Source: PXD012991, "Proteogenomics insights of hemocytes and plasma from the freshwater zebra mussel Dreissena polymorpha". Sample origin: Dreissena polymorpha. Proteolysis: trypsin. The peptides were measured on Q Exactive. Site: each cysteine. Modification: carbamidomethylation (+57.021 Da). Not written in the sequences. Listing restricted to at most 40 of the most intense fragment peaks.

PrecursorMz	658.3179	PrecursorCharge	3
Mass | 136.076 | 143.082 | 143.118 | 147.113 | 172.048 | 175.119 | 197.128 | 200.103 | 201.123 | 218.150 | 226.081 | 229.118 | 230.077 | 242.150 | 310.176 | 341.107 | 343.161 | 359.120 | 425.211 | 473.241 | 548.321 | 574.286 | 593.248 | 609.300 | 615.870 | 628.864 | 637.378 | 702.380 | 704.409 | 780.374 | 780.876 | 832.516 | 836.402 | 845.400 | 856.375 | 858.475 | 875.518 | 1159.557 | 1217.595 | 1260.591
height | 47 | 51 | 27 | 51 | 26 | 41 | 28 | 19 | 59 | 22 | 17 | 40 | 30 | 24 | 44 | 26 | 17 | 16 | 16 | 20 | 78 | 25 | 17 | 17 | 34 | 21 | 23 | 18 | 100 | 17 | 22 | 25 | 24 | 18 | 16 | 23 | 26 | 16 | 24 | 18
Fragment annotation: nothing assigned
Peptide: none found
Precursor neutral mass: 1971.932 Da